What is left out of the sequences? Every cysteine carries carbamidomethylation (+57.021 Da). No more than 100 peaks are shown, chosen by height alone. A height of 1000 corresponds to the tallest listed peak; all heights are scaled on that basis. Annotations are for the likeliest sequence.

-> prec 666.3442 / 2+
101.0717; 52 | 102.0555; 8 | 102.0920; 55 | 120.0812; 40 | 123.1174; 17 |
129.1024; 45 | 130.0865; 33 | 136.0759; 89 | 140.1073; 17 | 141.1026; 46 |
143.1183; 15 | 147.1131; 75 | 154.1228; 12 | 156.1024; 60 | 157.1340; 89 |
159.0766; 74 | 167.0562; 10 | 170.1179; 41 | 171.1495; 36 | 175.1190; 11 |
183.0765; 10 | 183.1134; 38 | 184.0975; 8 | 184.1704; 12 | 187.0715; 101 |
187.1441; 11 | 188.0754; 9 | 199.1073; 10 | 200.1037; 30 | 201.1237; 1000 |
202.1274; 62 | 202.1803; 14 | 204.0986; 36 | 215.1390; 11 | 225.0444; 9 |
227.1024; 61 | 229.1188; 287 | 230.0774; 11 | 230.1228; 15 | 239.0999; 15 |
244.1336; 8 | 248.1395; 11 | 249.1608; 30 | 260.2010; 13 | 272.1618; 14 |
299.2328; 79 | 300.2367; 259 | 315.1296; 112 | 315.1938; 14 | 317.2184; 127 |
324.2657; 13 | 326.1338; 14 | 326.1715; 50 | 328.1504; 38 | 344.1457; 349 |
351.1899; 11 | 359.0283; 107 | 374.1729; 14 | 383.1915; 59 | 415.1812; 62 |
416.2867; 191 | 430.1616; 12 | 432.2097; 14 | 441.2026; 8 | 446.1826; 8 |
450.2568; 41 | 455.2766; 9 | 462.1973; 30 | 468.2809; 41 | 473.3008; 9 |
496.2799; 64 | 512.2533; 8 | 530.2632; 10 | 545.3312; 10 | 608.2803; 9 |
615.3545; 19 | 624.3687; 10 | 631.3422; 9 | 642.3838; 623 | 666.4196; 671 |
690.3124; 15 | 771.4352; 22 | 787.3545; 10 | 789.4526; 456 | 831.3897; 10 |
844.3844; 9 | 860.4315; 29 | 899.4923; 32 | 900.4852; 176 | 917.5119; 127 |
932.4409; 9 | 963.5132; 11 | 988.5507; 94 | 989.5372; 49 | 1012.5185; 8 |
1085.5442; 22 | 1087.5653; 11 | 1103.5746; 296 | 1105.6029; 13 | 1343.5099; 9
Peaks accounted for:
147.1131  y1+ +K
260.2010  y2+ +I
317.2184  y3+ +G
416.2867  y4+ +V
545.3312  y5+ +E
642.3838  y6+ +P
789.4526  y7+ +F
917.5119  y8+ +Q
988.5507  y9+ +A
1103.5746  y10+ +D
229.1188  b2+ +DI
344.1457  b3+ +D
415.1812  b4+ +A
690.3124  b6+ +QF
129.1024  y1-H2O+
130.0865  y1-NH3+
624.3687  y6-H2O+
771.4352  y7-H2O+
899.4923  y8-H2O+
900.4852  y8-NH3+
450.2568  y8-H2O++
326.1338  b3-H2O+
201.1237  a2+
159.0766  int(DA-CO)
187.0715  int(DA)
199.1073  int(PE-CO)
200.1037  int(AQ)
227.1024  int(PE)
315.1296  int(DAQ)
326.1715  int(PEV)
374.1729  int(FPE)
383.1915  int(PEVG)
462.1973  int(DAQF)
496.2799  int(PEVGI)
101.0717  immonium Q
102.0555  immonium E
120.0812  immonium F
188.0754  int(DA) isotope
202.1274  a2+ isotope
230.1228  b2+ isotope
Match: DIDAQFPEVGIK [confident, 99%]
Share of listed intensity explained: 68%
Backbone bonds with an ion: 10 of 11
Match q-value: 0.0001
Observed mass: 1330.674 Da
Order not fixed by the main ion series: D1-I2

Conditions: Derived from Verticillium dahliae JR2. Experimental condition: strain: JR2; material: mycelium; medium: potato dextrose medium; time: 72 h growth; extract: GFP-Trap affinity pull-down. The peptides come from proteins digested with trypsin. Instrument | Q Exactive HF. Fragments with a clear isotope pattern were recalculated as singly charged ions.